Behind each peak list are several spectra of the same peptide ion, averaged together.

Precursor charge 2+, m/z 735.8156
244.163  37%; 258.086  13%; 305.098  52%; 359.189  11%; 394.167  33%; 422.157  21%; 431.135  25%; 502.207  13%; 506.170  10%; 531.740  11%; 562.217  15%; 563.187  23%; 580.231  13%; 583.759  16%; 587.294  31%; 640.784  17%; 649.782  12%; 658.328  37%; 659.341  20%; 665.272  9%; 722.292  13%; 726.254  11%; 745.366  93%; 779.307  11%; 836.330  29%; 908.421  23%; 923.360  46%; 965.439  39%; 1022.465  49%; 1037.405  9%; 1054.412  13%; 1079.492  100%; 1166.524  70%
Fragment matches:
244.163  y(2)
359.189  y(3)
587.294  y(5)
658.328  y(6)
745.366  y(7)
908.421  y(8)
965.439  y(9)
1022.465  y(10)
1079.492  y(11)
1166.524  y(12)
583.759  y(12)^2
305.098  b(2)
506.170  b(5)
563.187  b(6)
726.254  b(7)
531.740  y(11)-NH3^2
640.784  y(13)-NH3^2
431.135  b(4)-H2O
659.341  y(6) isotope
Proposed sequence: [+42.0106]-MMSGGGYSALDDPK
Assignment confidence: very strong
PTMs: acetylation on the N-terminus
Monoisotopic mass: 1469.6167 Da
Cleavages seen: 10 of 13

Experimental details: The biological source of the sample is Zea mays. Fragmentation method: CID.